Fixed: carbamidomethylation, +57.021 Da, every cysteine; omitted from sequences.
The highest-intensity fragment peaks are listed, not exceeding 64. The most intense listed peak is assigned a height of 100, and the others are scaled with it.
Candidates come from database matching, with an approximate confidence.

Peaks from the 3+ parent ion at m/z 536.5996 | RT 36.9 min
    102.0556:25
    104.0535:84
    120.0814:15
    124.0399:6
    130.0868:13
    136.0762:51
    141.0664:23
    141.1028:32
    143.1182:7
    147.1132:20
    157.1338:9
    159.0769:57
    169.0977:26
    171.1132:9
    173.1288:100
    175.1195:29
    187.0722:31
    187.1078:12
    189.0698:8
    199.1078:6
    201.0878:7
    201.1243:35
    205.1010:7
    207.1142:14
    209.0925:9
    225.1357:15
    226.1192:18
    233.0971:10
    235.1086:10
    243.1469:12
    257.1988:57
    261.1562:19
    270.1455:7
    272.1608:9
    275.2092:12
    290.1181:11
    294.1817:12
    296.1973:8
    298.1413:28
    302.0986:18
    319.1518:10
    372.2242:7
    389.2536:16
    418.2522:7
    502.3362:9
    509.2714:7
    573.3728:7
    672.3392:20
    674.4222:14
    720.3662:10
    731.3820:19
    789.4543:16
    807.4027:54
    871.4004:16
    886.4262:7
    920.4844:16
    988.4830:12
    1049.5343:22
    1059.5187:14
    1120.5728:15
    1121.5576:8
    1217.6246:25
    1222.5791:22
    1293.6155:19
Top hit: TGMTPAEMDTALNKK
Confidence: 0.99
Matched intensity: 39%
Bond coverage: 13 of 14
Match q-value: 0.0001
Fragment annotation:
    102.0556:25 <imm(E)>
    104.0535:84 <imm(M)>
    120.0814:15 <?>
    124.0399:6 <?>
    130.0868:13 <y1-NH3>
    136.0762:51 <?>
    141.0664:23 <b2-H2O>
    141.1028:32 <?>
    143.1182:7 <?>
    147.1132:20 <y1>
    157.1338:9 <?>
    159.0769:57 <b2>
    169.0977:26 <?>
    171.1132:9 <?>
    173.1288:100 <?>
    175.1195:29 <?>
    187.0722:31 <?>
    187.1078:12 <?>
    189.0698:8 <?>
    199.1078:6 <?>
    201.0878:7 <?>
    201.1243:35 <?>
    205.1010:7 <?>
    207.1142:14 <?>
    209.0925:9 <?>
    225.1357:15 <?>
    226.1192:18 <?>
    233.0971:10 <?>
    235.1086:10 <?>
    243.1469:12 <?>
    257.1988:57 <y2-H2O>
    261.1562:19 <?>
    270.1455:7 <internal-TPA>
    272.1608:9 <?>
    275.2092:12 <y2>
    290.1181:11 <b3>
    294.1817:12 <?>
    296.1973:8 <?>
    298.1413:28 <internal-PAE>
    302.0986:18 <?>
    319.1518:10 <?>
    372.2242:7 <y3-NH3>
    389.2536:16 <y3>
    418.2522:7 <?>
    502.3362:9 <y4>
    509.2714:7 <?>
    573.3728:7 <y5>
    672.3392:20 <?>
    674.4222:14 <y6>
    720.3662:10 <?>
    731.3820:19 <?>
    789.4543:16 <y7>
    807.4027:54 <?>
    871.4004:16 <?>
    886.4262:7 <?>
    920.4844:16 <y8>
    988.4830:12 <?>
    1049.5343:22 <y9>
    1059.5187:14 <?>
    1120.5728:15 <y10>
    1121.5576:8 <?>
    1217.6246:25 <y11>
    1222.5791:22 <?>
    1293.6155:19 <?>
Apparently also in the isolation window: ISLAYAAGEPTDSRR, 3+, precursor 536.28. Ions: 175.1195: y1 | 201.1243: b2 | 418.2522: y3 | 731.3820: y6 | 988.4830: y9 | 1059.5187: y10 | 1222.5791: y11 | 1293.6155: y12

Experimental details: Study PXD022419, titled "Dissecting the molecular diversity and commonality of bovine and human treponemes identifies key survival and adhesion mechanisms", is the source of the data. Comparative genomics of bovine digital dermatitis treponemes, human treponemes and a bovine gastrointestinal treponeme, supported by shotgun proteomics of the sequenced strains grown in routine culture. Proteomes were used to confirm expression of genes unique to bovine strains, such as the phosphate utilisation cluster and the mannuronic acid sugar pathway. The peptides result from digestion with trypsin. Data acquired on Q Exactive.